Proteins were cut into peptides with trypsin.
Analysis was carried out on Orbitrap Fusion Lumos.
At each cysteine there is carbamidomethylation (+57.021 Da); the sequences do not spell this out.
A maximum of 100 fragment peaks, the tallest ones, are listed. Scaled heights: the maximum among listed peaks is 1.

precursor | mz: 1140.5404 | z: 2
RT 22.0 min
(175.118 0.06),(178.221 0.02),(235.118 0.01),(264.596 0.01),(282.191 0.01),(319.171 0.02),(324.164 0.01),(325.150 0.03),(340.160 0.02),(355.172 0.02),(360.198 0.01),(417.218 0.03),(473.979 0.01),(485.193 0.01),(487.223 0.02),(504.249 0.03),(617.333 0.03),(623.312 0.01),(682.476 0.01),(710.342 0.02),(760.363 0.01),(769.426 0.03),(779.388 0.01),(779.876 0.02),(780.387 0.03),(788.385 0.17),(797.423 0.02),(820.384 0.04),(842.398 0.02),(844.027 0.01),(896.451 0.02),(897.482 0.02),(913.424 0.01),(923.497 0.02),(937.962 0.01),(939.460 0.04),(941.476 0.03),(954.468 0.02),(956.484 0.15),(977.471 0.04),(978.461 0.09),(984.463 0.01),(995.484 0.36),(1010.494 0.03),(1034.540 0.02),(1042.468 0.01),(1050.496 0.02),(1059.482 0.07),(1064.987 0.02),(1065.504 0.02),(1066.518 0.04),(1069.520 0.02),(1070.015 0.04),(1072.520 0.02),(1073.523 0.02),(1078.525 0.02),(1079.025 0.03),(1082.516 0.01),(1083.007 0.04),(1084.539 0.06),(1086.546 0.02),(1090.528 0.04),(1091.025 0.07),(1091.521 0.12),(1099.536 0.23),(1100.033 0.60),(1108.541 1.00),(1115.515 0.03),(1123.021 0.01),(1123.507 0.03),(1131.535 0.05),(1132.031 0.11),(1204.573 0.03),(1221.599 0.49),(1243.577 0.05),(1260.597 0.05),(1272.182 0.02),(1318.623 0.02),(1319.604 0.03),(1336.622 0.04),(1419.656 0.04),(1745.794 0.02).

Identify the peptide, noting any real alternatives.
QVNLADRM(+15.99)DHQPNQLSGGQR
Chance of being right: 0.99

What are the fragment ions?
175.12 y1 | 324.16 b3-H2O | 325.15 b3-NH3 | 340.16 internal QPN | 360.20 y3 | 417.22 y4 | 487.22 y5-NH3 | 504.25 y5 | 617.33 y6 | 623.31 b6-H2O | 769.43 a7 | 780.39 b7-NH3 | 788.39 y14-CH4SO^2 | 797.42 b7 | 820.38 y14^2 | 842.40 y8-NH3 | 913.42 y16^2 | 939.46 y9-NH3 | 956.48 y9 | 995.48 b9-CH4SO | 1042.47 b9-NH3 | 1059.48 b9 | 1084.54 y10 | 1108.54 p-CH4SO^2 | 1131.54 p-H2O^2 | 1132.03 p-NH3^2 | 1204.57 y11-NH3 | 1221.60 y11 | 1260.60 b11-CH4SO | 1318.62 y12-H2O | 1319.60 y12-NH3 | 1336.62 y12 | 1419.66 y13-CH4SO

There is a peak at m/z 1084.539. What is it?
The ion observed at m/z 1084.539 is y10. It represents the last 10 residues (QPNQLSGGQR), charge 1+.